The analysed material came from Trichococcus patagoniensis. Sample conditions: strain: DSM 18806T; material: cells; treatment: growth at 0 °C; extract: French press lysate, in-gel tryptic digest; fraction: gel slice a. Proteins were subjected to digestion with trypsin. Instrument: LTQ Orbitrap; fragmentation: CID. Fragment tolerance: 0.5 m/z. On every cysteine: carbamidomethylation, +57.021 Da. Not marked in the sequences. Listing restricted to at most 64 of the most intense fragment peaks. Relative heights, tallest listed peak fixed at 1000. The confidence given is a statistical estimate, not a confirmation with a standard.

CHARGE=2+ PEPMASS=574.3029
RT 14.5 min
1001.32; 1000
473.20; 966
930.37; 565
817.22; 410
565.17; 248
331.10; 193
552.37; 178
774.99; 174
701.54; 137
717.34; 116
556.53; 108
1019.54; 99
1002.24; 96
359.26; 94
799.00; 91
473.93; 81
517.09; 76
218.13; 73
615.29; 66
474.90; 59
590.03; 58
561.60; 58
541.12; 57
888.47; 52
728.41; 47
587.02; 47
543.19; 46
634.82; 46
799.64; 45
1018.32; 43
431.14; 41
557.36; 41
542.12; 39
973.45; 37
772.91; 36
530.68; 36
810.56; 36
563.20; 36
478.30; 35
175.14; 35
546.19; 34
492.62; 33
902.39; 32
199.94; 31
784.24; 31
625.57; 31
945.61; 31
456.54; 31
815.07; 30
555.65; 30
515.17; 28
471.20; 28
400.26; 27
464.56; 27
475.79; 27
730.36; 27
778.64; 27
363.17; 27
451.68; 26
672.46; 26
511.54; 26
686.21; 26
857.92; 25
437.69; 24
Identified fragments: 1001.32 = b9+; 473.20 = y8++; 930.37 = b8+; 817.22 = b7+; 565.17 = prec-H2O++; 331.10 = y3+; 717.34 = y6+; 1002.24 = b9+ 13C; 359.26 = y6++; 218.13 = y2+; 543.19 = y5-H2O+; 431.14 = b4+; 175.14 = a2+
Peptide matches:
1. SDLDRTELAK, confident, 99%
Mods: none
Calculated mass: 1146.5881 Da
Precursor mass error: +2.8 ppm
Explained intensity: 61%
Cleavages seen: 5 of 9
Species: Trichococcus patagoniensis